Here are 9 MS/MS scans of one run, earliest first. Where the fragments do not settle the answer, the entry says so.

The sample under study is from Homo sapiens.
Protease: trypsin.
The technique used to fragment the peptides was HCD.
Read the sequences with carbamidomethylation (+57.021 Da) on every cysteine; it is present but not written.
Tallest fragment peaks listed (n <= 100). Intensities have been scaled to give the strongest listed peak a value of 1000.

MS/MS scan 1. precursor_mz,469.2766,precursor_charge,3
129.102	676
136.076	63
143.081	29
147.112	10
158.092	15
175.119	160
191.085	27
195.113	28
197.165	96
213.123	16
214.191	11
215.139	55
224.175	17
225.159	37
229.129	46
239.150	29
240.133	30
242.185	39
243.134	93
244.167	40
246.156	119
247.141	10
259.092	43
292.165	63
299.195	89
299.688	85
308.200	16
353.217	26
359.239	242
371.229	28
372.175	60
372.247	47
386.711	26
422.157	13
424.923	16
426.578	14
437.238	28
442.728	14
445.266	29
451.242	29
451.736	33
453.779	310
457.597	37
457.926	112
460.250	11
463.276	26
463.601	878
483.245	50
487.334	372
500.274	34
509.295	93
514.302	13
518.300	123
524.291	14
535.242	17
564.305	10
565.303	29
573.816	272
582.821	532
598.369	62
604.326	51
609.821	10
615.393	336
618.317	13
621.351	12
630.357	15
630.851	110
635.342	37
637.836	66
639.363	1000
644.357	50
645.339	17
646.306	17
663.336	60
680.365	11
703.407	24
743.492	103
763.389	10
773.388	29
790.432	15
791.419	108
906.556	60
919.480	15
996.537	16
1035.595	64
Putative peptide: KLEEYKQKLAR (0.99)
PTMs: none
Calculated mass: 1404.8089 Da
Bond coverage: 10 of 10
Species: Homo sapiens
Measured neutral mass: 1404.808 Da
What each peak is:
m/z 175.12: y1
m/z 246.16: y2
m/z 359.24: y3
m/z 487.33: y4
m/z 244.17: y4++
m/z 615.39: y5
m/z 308.20: y5++
m/z 743.49: y6
m/z 372.25: y6++
m/z 906.56: y7
m/z 453.78: y7++
m/z 1035.60: y8
m/z 518.30: y8++
m/z 582.82: y9++
m/z 639.36: y10++
m/z 426.58: y10+++
m/z 242.19: b2
m/z 371.23: b3
m/z 500.27: b4
m/z 663.34: b5
m/z 791.42: b6
m/z 919.48: b7
m/z 460.25: b7++
m/z 524.29: b8++
m/z 158.09: y1-NH3
m/z 229.13: y2-NH3
m/z 598.37: y5-NH3
m/z 299.69: y5-NH3++
m/z 445.27: y7-NH3++
m/z 509.30: y8-H2O++
m/z 573.82: y9-H2O++
m/z 630.36: y10-H2O++
m/z 630.85: y10-NH3++
m/z 224.18: b2-H2O
m/z 225.16: b2-NH3
m/z 353.22: b3-H2O
m/z 483.25: b4-NH3
m/z 646.31: b5-NH3
m/z 451.24: b7-H2O++
m/z 451.74: b7-NH3++
m/z 214.19: a2
m/z 635.34: a5
m/z 463.28: precursor-H2O+++
m/z 463.60: precursor-NH3+++
m/z 703.41: precursor++
m/z 215.14: internal LE-CO
m/z 243.13: internal LE
m/z 259.09: internal EE
m/z 292.17: internal YK
m/z 372.18: internal LEE
m/z 422.16: internal EEY
m/z 535.24: internal LEEY
m/z 136.08: imm Y

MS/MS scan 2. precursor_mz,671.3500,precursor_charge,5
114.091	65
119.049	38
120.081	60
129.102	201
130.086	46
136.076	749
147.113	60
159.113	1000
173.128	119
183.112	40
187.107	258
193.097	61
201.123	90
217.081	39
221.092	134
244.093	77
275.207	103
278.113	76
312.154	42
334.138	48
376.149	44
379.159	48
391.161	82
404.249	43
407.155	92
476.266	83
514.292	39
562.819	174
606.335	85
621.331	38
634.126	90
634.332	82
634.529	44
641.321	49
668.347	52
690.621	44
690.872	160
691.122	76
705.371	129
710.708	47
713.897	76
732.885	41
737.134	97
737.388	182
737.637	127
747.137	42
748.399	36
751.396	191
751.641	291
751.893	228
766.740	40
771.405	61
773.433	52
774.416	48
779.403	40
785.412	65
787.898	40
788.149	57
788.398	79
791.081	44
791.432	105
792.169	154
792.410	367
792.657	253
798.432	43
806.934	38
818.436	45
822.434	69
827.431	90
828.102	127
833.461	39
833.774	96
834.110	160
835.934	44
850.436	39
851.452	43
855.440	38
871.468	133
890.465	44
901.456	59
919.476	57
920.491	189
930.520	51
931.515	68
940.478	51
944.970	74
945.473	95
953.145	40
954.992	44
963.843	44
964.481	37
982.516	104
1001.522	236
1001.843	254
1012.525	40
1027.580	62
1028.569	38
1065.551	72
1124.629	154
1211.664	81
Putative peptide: SVYGGEFIQQLKLSMEDSKSPPPKATEEKK as its M+1 isotope (0.90)
PTMs: none
Calculated mass: 3350.7068 Da
Bond coverage: 25 of 29
Species: Homo sapiens
Measured neutral mass: 3351.714 Da (M+1 peak)
What each peak is:
m/z 147.11: y1
m/z 275.21: y2
m/z 404.25: y3
m/z 634.33: y5
m/z 705.37: y6
m/z 833.46: y7
m/z 930.52: y8
m/z 1027.58: y9
m/z 514.29: y9++
m/z 1124.63: y10
m/z 562.82: y10++
m/z 1211.66: y11
m/z 606.34: y11++
m/z 713.90: y13++
m/z 476.27: y13+++
m/z 771.41: y14++
m/z 835.93: y15++
m/z 901.46: y16++
m/z 944.97: y17++
m/z 1001.52: y18++
m/z 1065.55: y19++
m/z 710.71: y19+++
m/z 748.40: y20+++
m/z 791.08: y21+++
m/z 833.77: y22+++
m/z 871.47: y23+++
m/z 920.49: y24+++
m/z 982.52: y26+++
m/z 187.11: b2
m/z 940.48: b26+++
m/z 129.10: y1-H2O
m/z 130.09: y1-NH3
m/z 159.11: a2
m/z 173.13: internal LS-CO
m/z 183.11: internal LS-H2O
m/z 193.10: internal YG-CO
m/z 201.12: internal LS
m/z 221.09: internal YG
m/z 244.09: internal GGE
m/z 278.11: internal YGG
m/z 334.14: internal GEF
m/z 391.16: internal GGEF
m/z 407.16: internal YGGE
m/z 120.08: imm F
m/z 136.08: imm Y
m/z 834.11: y22+++ 13C
m/z 931.52: y8 13C
m/z 945.47: y17++ 13C

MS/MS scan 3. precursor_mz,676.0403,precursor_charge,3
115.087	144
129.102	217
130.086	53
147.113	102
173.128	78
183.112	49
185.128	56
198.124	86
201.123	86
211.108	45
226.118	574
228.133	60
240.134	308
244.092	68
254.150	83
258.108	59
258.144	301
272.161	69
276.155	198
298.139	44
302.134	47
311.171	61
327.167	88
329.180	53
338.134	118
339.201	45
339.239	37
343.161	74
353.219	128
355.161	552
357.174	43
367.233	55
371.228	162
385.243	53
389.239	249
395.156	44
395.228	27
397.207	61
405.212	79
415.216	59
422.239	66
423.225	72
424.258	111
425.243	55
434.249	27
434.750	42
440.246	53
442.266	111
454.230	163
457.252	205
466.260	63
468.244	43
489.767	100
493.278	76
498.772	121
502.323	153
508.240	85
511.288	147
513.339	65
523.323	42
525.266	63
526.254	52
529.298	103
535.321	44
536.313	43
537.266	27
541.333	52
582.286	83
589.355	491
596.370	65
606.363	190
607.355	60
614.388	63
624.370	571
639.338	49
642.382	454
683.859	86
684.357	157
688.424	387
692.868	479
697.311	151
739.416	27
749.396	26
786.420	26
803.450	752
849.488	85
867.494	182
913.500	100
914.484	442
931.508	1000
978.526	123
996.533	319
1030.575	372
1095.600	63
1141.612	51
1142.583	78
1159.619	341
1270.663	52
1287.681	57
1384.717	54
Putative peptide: Q(+0.98)KIASLPQEVQDVSLLEK (0.99)
PTMs: deamidation on Q1
Calculated mass: 2025.0994 Da
Bond coverage: 16 of 17
Species: Homo sapiens
Measured neutral mass: 2025.099 Da
What each peak is:
m/z 147.11: y1
m/z 276.16: y2
m/z 389.24: y3
m/z 502.32: y4
m/z 589.36: y5
m/z 688.42: y6
m/z 803.45: y7
m/z 931.51: y8
m/z 466.26: y8++
m/z 1030.58: y9
m/z 1159.62: y10
m/z 1287.68: y11
m/z 692.87: y12++
m/z 258.14: b2
m/z 371.23: b3
m/z 442.27: b4
m/z 529.30: b5
m/z 642.38: b6
m/z 867.49: b8
m/z 434.25: b8++
m/z 996.53: b9
m/z 498.77: b9++
m/z 1095.60: b10
m/z 129.10: y1-H2O
m/z 130.09: y1-NH3
m/z 786.42: y7-NH3
m/z 913.50: y8-H2O
m/z 914.48: y8-NH3
m/z 457.25: y8-H2O++
m/z 1141.61: y10-H2O
m/z 1142.58: y10-NH3
m/z 683.86: y12-H2O++
m/z 684.36: y12-NH3++
m/z 240.13: b2-H2O
m/z 353.22: b3-H2O
m/z 424.26: b4-H2O
m/z 425.24: b4-NH3
m/z 511.29: b5-H2O
m/z 624.37: b6-H2O
m/z 849.49: b8-H2O
m/z 978.53: b9-H2O
m/z 489.77: b9-H2O++
m/z 614.39: a6
m/z 173.13: internal SL-CO
m/z 183.11: internal SL-H2O
m/z 185.13: internal IA
m/z 198.12: internal PQ-CO
m/z 201.12: internal SL
m/z 226.12: internal PQ
m/z 228.13: internal VQ
m/z 244.09: internal QD
m/z 254.15: internal IAS-H2O
m/z 258.11: internal QE
m/z 272.16: internal IAS
m/z 302.13: internal DVS
m/z 339.20: internal LPQ
m/z 343.16: internal VQD
m/z 355.16: internal PQE
m/z 357.17: internal QEV
m/z 385.24: internal IASL
m/z 415.22: internal DVSL
m/z 454.23: internal PQEV
m/z 468.24: internal LPQE
m/z 582.29: internal PQEVQ
m/z 697.31: internal PQEVQD

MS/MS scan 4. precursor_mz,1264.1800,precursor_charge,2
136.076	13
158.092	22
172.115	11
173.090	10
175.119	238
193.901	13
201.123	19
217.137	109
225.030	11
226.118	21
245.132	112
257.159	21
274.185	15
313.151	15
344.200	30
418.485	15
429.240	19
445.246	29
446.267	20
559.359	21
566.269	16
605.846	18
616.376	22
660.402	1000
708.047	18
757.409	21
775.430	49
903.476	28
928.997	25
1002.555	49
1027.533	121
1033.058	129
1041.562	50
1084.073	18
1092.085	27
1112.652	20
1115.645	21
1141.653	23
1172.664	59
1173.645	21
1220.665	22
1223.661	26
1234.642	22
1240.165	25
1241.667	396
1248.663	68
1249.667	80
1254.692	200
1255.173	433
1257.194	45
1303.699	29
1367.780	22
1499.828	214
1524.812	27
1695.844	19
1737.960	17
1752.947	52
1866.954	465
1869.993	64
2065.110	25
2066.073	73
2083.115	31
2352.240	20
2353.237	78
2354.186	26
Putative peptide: MIVTPQSNRPVMGIVQDTLTAVR as its M+1 isotope (0.90)
PTMs: none
Calculated mass: 2525.3458 Da
Bond coverage: 16 of 22
Species: Homo sapiens
Measured neutral mass: 2526.345 Da (M+1 peak)
What each peak is:
m/z 175.12: y1
m/z 274.19: y2
m/z 446.27: y4
m/z 559.36: y5
m/z 660.40: y6
m/z 775.43: y7
m/z 903.48: y8
m/z 1002.56: y9
m/z 1115.65: y10
m/z 1172.66: y11
m/z 1303.70: y12
m/z 1499.83: y14
m/z 929.00: y17++
m/z 1041.56: y19++
m/z 1092.09: y20++
m/z 245.13: b2
m/z 344.20: b3
m/z 445.25: b4
m/z 1027.53: b9
m/z 1223.66: b11
m/z 1524.81: b14
m/z 1866.95: b17
m/z 2352.24: b22
m/z 158.09: y1-NH3
m/z 257.16: y2-NH3
m/z 429.24: y4-NH3
m/z 757.41: y7-H2O
m/z 1752.95: y16-NH3
m/z 2065.11: y19-NH3
m/z 1033.06: y19-NH3++
m/z 217.14: a2
m/z 1255.17: precursor-NH3++
m/z 173.09: internal TA
m/z 201.12: internal VT
m/z 226.12: internal PQ
m/z 313.15: internal PQS
m/z 2353.24: b22 13C

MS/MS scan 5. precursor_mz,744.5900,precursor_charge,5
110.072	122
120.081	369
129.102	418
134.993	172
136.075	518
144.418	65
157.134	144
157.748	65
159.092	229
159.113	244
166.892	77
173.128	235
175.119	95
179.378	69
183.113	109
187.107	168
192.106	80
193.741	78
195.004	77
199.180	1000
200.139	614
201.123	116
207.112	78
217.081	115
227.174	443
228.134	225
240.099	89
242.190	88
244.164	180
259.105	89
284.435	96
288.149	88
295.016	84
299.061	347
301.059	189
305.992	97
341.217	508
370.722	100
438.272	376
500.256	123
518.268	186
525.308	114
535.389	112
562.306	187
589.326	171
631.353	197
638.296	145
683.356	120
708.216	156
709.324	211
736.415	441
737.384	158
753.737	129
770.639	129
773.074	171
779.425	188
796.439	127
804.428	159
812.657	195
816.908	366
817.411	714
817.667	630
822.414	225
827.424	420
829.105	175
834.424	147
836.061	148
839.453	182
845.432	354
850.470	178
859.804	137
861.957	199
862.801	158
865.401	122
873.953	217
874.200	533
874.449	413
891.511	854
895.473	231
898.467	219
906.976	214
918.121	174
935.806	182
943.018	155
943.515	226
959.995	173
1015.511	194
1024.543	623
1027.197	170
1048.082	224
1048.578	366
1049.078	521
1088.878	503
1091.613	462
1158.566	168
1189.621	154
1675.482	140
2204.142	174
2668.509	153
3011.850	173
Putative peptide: LLNIWQERSVYGGEFIQQLKLSMEDSKSPPPK as its M+1 isotope (0.40); LLN(+0.98)IWQERSVYGGEFIQQLKLSMEDSKSPPPK (0.30); LLNIWQ(+0.98)ERSVYGGEFIQQLKLSMEDSKSPPPK (0.20); none of these (0.10)
Species: Homo sapiens
Measured neutral mass: 3717.914 Da (M+1 peak)
What each peak is (top candidate):
m/z 244.16: y2
m/z 438.27: y4
m/z 525.31: y5
m/z 370.72: y7++
m/z 562.31: y15+++
m/z 906.98: y16++
m/z 753.74: y20+++
m/z 1088.88: y28+++
m/z 227.17: b2
m/z 341.22: b3
m/z 839.45: b21+++
m/z 129.10: y1-H2O
m/z 834.42: y15-NH3++
m/z 898.47: y16-NH3++
m/z 199.18: a2
m/z 120.08: imm F
m/z 136.08: imm Y
m/z 159.09: imm W

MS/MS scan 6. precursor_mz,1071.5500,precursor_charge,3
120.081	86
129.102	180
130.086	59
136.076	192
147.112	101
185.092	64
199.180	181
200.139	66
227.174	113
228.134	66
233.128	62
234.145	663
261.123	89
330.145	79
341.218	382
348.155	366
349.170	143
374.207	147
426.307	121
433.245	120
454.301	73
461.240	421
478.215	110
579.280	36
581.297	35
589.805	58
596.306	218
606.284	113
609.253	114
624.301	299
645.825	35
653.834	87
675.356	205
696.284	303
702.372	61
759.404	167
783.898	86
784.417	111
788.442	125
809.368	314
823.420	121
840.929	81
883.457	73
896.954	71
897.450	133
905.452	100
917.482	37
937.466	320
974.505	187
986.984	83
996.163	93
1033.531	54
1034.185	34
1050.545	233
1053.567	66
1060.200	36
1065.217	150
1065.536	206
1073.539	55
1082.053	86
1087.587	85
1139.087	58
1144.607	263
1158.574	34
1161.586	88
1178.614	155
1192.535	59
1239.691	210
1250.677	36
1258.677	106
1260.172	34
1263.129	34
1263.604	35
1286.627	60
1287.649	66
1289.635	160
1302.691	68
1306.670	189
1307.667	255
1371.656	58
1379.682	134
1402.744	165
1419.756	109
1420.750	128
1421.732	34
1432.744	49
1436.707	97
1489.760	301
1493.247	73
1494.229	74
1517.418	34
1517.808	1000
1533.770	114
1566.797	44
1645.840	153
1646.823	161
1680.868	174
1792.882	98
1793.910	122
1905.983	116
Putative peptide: LLNIWQERSVYGGEFIQQLKLSMEDSK as its M+1 isotope (0.90)
PTMs: none
Calculated mass: 3210.6383 Da
Bond coverage: 20 of 26
Species: Homo sapiens
Measured neutral mass: 3211.628 Da (M+1 peak)
What each peak is:
m/z 147.11: y1
m/z 234.15: y2
m/z 349.17: y3
m/z 478.22: y4
m/z 609.25: y5
m/z 696.28: y6
m/z 809.37: y7
m/z 937.47: y8
m/z 1050.55: y9
m/z 1178.61: y10
m/z 589.81: y10++
m/z 1306.67: y11
m/z 653.83: y11++
m/z 1419.76: y12
m/z 1566.80: y13
m/z 905.45: y16++
m/z 986.98: y17++
m/z 1286.63: y22++
m/z 1379.68: y23++
m/z 1493.25: y25++
m/z 227.17: b2
m/z 341.22: b3
m/z 454.30: b4
m/z 1053.57: b8
m/z 1239.69: b10
m/z 1402.74: b11
m/z 1645.84: b14
m/z 823.42: b14++
m/z 1792.88: b15
m/z 896.95: b15++
m/z 1905.98: b16
m/z 1258.68: b21++
m/z 1489.76: b25++
m/z 129.10: y1-H2O
m/z 130.09: y1-NH3
m/z 1033.53: y9-NH3
m/z 1161.59: y10-NH3
m/z 581.30: y10-NH3++
m/z 1289.64: y11-NH3
m/z 199.18: a2
m/z 426.31: a4
m/z 1065.22: precursor-H2O+++
m/z 1065.54: precursor-NH3+++
m/z 200.14: internal LN-CO
m/z 228.13: internal LN
m/z 120.08: imm F
m/z 136.08: imm Y
m/z 897.45: b15++ 13C
m/z 1307.67: y11 13C
m/z 1420.75: y12 13C

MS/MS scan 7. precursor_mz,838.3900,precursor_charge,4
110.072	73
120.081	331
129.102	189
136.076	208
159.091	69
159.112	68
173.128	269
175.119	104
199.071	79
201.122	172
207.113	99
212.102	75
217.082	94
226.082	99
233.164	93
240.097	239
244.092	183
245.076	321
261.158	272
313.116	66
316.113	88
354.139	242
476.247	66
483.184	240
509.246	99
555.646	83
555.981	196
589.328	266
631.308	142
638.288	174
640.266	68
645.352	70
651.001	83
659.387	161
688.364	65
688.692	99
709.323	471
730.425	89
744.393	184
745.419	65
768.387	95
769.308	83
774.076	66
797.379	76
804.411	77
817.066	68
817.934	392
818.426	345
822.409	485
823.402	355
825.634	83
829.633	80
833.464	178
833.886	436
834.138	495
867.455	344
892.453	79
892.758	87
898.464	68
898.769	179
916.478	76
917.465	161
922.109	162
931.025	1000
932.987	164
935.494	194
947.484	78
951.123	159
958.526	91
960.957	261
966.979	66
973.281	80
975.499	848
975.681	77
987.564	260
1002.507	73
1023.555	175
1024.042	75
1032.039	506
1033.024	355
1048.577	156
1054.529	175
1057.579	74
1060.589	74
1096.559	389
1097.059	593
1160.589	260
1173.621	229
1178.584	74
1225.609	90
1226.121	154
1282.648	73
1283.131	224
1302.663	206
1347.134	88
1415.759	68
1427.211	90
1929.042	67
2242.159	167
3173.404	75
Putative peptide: QQNESAEDEQELSEVFMKTLNYTARFSR (0.90)
PTMs: none
Calculated mass: 3349.5521 Da
Bond coverage: 12 of 27
Species: Homo sapiens
Measured neutral mass: 3349.531 Da
What each peak is:
m/z 175.12: y1
m/z 744.39: y12++
m/z 817.93: y13++
m/z 867.46: y14++
m/z 975.50: y16++
m/z 1032.04: y17++
m/z 688.36: y17+++
m/z 1096.56: y18++
m/z 1160.59: y19++
m/z 817.07: y20+++
m/z 1347.13: y22++
m/z 922.11: y23+++
m/z 951.12: y24+++
m/z 966.98: y16-NH3++
m/z 240.10: b2-NH3
m/z 354.14: b3-NH3
m/z 483.18: b4-NH3
m/z 640.27: b6-H2O
m/z 769.31: b7-H2O
m/z 833.89: precursor-H2O++++
m/z 834.14: precursor-NH3++++
m/z 316.11: internal AED
m/z 120.08: imm F
m/z 136.08: imm Y
m/z 688.69: y17+++ 13C
m/z 1097.06: y18++ 13C

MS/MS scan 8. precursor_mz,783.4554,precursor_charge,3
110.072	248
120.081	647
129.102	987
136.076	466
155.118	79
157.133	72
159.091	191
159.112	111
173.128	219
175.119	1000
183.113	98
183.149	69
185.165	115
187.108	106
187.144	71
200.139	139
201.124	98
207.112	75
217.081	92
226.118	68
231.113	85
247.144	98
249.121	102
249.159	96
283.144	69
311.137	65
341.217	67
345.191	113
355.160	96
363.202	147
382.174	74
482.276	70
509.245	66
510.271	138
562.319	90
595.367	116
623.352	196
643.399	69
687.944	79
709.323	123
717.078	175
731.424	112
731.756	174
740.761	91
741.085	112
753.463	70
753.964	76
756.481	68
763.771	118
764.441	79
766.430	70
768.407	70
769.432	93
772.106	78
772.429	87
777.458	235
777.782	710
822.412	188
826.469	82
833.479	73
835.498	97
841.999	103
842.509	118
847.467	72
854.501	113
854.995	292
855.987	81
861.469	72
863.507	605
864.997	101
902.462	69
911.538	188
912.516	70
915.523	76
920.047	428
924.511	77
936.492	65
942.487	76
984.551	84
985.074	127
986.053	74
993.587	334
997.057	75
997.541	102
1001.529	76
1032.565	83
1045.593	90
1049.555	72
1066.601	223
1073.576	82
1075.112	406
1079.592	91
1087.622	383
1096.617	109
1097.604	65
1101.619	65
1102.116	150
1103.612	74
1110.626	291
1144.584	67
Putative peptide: KAYFLGYMVHRLLLAALGRR (0.99)
PTMs: none
Calculated mass: 2347.3463 Da
Bond coverage: 11 of 19
Species: Homo sapiens
Measured neutral mass: 2347.344 Da
What each peak is:
m/z 175.12: y1
m/z 643.40: y6
m/z 756.48: y7
m/z 687.94: y12++
m/z 753.46: y13++
m/z 863.51: y15++
m/z 920.05: y16++
m/z 993.59: y17++
m/z 1075.11: y18++
m/z 717.08: y18+++
m/z 1110.63: y19++
m/z 740.76: y19+++
m/z 200.14: b2
m/z 363.20: b3
m/z 510.27: b4
m/z 623.35: b5
m/z 924.51: b16++
m/z 1087.62: b19++
m/z 855.00: y15-NH3++
m/z 911.54: y16-NH3++
m/z 985.07: y17-NH3++
m/z 1066.60: y18-NH3++
m/z 1102.12: y19-NH3++
m/z 183.11: b2-NH3
m/z 345.19: b3-H2O
m/z 915.52: b16-H2O++
m/z 482.28: a4
m/z 777.46: precursor-H2O+++
m/z 777.78: precursor-NH3+++
m/z 283.14: internal YF-CO
m/z 311.14: internal YF
m/z 382.17: internal AYF
m/z 110.07: imm H
m/z 120.08: imm F
m/z 136.08: imm Y
m/z 753.96: y13++ 13C

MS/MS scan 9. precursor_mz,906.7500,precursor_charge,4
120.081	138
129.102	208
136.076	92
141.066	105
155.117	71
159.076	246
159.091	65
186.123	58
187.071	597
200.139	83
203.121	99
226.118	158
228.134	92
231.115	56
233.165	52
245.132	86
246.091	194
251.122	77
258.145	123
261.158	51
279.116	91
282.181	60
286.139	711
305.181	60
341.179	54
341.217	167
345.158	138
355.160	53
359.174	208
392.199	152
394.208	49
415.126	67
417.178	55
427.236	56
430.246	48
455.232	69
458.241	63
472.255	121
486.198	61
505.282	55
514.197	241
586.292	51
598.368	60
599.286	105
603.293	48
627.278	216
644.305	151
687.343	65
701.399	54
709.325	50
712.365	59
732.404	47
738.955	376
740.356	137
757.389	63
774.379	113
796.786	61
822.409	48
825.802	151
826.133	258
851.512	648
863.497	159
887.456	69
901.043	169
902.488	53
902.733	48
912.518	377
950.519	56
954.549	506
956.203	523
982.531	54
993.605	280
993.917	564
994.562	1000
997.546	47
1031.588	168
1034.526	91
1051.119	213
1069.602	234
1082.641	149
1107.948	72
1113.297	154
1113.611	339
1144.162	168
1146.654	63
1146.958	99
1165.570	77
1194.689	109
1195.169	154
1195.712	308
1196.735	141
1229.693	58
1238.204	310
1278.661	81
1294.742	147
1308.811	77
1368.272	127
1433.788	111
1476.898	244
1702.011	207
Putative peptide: GEVMNLLMFLSTWDGKVPQPAILKPRPLWTGK as its M+1 isotope (0.90)
PTMs: none
Calculated mass: 3621.9568 Da
Bond coverage: 22 of 31
Species: Homo sapiens
Measured neutral mass: 3622.971 Da (M+1 peak)
What each peak is:
m/z 305.18: y3
m/z 701.40: y6
m/z 954.55: y8
m/z 1082.64: y9
m/z 1195.71: y10
m/z 598.37: y10++
m/z 1308.81: y11
m/z 1476.90: y13
m/z 738.96: y13++
m/z 1702.01: y15
m/z 851.51: y15++
m/z 901.04: y16++
m/z 993.61: y18++
m/z 1051.12: y19++
m/z 1144.16: y20++
m/z 1194.69: y21++
m/z 796.79: y21+++
m/z 1238.20: y22++
m/z 825.80: y22+++
m/z 1294.74: y23++
m/z 863.50: y23+++
m/z 1368.27: y24++
m/z 912.52: y24+++
m/z 1433.79: y25++
m/z 956.20: y25+++
m/z 1031.59: y27+++
m/z 1069.60: y28+++
m/z 1113.30: y29+++
m/z 187.07: b2
m/z 286.14: b3
m/z 417.18: b4
m/z 644.31: b6
m/z 757.39: b7
m/z 129.10: y1-H2O
m/z 186.12: y2-H2O
m/z 1229.69: y22-NH3++
m/z 514.20: b5-NH3
m/z 627.28: b6-NH3
m/z 740.36: b7-NH3
m/z 159.08: a2
m/z 258.15: a3
m/z 200.14: internal NL-CO
m/z 203.12: internal VM-CO
m/z 226.12: internal PQ
m/z 228.13: internal NL
m/z 231.12: internal VM
m/z 233.17: internal FL-CO
m/z 245.13: internal LM
m/z 246.09: internal MN
m/z 251.12: internal MF-CO
m/z 261.16: internal FL
m/z 279.12: internal MF
m/z 282.18: internal PAI
m/z 341.22: internal NLL
m/z 345.16: internal VMN
m/z 359.17: internal MNL
m/z 392.20: internal LMF
m/z 394.21: internal PQPA
m/z 458.24: internal VMNL
m/z 472.26: internal MNLL
m/z 505.28: internal LLMF
m/z 120.08: imm F
m/z 159.09: imm W
m/z 826.13: y22+++ 13C